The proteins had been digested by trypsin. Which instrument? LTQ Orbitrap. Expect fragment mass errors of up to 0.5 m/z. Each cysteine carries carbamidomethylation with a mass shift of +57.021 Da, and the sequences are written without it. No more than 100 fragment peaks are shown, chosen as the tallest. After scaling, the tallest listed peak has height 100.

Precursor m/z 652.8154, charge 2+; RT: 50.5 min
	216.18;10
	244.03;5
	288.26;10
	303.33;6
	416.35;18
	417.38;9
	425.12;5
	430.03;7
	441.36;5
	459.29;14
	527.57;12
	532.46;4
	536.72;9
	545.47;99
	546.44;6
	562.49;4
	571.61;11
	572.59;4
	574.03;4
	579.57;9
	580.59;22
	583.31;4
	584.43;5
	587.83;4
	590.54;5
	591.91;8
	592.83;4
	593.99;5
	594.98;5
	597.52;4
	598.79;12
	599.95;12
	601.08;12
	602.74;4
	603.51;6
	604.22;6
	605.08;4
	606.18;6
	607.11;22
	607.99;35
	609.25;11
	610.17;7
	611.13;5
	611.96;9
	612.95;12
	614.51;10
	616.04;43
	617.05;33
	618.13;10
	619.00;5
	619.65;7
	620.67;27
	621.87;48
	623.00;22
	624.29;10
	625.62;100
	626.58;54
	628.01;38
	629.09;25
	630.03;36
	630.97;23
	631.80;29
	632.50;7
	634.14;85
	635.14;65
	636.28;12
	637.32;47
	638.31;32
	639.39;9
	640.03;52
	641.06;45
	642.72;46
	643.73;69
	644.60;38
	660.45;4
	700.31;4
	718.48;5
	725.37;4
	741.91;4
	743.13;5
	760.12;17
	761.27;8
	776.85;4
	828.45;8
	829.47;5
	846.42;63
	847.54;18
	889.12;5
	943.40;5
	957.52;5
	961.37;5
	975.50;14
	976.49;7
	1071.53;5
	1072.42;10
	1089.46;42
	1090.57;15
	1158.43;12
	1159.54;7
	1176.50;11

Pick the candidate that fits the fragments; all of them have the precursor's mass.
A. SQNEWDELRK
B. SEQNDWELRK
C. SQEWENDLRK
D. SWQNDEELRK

Select A (SQNEWDELRK).

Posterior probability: 99%
Fragment ions: 303.33 = y2 | 416.35 = y3 | 660.45 = y5 | 846.42 = y6 | 975.50 = y7 | 1089.46 = y8 | 609.25 = y9++ | 216.18 = b2 | 459.29 = b4 | 760.12 = b6 | 1158.43 = b9 | 828.45 = y6-H2O | 957.52 = y7-H2O | 1071.53 = y8-H2O | 1072.42 = y8-NH3 | 743.13 = b6-NH3 | 545.47 = y4 or y8++ | 643.73 = precursor-H2O++ | 761.27 = b6 isotope | 847.54 = y6 isotope | 976.49 = y7 isotope | 1090.57 = y8 isotope | 1159.54 = b9 isotope